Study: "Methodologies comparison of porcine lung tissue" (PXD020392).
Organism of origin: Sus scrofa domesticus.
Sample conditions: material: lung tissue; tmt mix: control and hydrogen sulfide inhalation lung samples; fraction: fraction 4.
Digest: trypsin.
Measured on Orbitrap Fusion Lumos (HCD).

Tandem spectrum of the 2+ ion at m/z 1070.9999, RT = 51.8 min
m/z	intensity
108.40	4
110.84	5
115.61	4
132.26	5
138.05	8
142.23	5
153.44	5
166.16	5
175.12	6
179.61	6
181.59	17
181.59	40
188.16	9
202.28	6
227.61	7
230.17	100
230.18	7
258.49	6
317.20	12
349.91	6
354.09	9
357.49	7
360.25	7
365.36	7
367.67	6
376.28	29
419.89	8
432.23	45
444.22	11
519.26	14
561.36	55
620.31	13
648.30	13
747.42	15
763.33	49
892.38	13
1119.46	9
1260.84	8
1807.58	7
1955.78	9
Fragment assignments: cleaved tag (230.17), b(1) (317.20), y(1) (376.28), b(2) (432.23), b(3) (519.26), y(3) (561.36), a(4) (620.31), b(4) (648.30), y(5) (747.42), b(5) (763.33), b(6) (892.38), b(9)-H2O (1119.46)
Suggested sequence: [TMT6plex]-SDSEDEGSTQEADGQK[TMT6plex], very high, 99%
Monoisotopic mass: 2139.9810 Da; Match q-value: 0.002; Precursor neutral mass: 2139.985 Da; Order taken from the database: G7-E11, A12-D13, G14-Q15